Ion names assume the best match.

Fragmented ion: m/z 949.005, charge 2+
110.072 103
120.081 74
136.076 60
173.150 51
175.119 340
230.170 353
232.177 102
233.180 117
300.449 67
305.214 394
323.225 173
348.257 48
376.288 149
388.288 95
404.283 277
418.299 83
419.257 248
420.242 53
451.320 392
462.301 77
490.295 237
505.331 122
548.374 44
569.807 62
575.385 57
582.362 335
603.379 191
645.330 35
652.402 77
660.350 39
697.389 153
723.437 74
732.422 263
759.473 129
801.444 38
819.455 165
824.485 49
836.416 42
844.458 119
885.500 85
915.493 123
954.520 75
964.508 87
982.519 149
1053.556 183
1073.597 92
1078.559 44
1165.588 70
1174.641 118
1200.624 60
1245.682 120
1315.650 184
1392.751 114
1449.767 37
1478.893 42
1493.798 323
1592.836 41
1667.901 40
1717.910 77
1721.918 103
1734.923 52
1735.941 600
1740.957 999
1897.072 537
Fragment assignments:
ion	m/z
imm(F)	120.081
imm(Y)	136.076
whole tag	305.214
b1	419.257
y1	451.320
a2	462.301
b2	490.295
a3	575.385
y2	582.362
b3	603.379
y3	697.389
b4	732.422
b5-H2O	801.444
b5	819.455
y4	844.458
y5	915.493
a6	954.520
b6-H2O	964.508
b6	982.519
b7	1053.556
y6	1078.559
y7	1165.588
b8	1200.624
b9	1315.650
Possible sequences:
  (+304.21)-NALESYAFN(+0.98)MK(+304.21) | 99%
Theoretical neutral mass: 1895.9948 Da
Bond coverage: 10 of 10
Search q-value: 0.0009
Precursor neutral mass: 1895.995 Da
Residues whose order the peaks leave open: none

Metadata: The specimen is from Homo sapiens. Cleaved with trypsin. Instrument for these spectra: Q Exactive HF-X. These are deconvoluted peaks, so an ion of higher charge, the precursor included, can appear at its 1+ m/z.